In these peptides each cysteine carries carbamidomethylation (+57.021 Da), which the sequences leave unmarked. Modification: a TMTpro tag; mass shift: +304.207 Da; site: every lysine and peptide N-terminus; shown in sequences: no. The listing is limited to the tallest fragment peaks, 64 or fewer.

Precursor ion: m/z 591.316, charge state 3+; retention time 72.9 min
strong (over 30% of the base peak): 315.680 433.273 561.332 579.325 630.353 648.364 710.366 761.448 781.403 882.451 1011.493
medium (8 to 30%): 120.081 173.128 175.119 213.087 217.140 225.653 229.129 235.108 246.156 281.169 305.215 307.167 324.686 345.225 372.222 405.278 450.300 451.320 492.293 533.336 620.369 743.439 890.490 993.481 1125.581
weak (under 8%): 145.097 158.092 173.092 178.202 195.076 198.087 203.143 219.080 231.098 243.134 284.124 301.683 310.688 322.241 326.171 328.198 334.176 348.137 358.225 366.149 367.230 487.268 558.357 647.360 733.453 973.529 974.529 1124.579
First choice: QQSLETAMSFVAR
Match confidence: 99%
Protein: Collagen alpha-3(VI) chain (Col6a3, E9PWQ3)
Peak assignments: 648.36: b3 | 433.27: b1 | 710.37: y6 | 579.33: y5 | 630.35: b3-H2O | 882.45: y8 | 561.33: b2 | 781.40: y7 | 1011.49: y9 | 761.45: b4 | 492.29: y4 | 175.12: y1 | 993.48: y9-H2O | 890.49: b5 | 213.09: int. ET-H2O | 305.22: intact tag | 345.23: y3 | 620.37: a3 | 120.08: immonium F | 246.16: y2 | 405.28: a1 | 235.11: int. SF | 229.13: y2-NH3 | 533.34: a2 | 743.44: b4-H2O | 733.45: a4 | 243.13: int. LE | 145.10: int. TA-CO | 974.53: b6-H2O iso1 | 334.18: int. SFV | 328.20: y3-NH3 | 173.09: int. TA | 973.53: b6-H2O | 348.14: int. MSF-H2O | 1124.58: y10 | 219.08: int. MS | 158.09: y1-NH3 | 366.15: int. MSF | 231.10: int. ET

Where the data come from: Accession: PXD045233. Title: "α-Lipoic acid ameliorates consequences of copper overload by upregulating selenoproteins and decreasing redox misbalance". Organism: Mus musculus. Conditions of this sample: strain: 3T3-L1; material: preadipocytes; method: TMTpro labelling, no fractionation. The protease here was trypsin. Frag. method: HCD.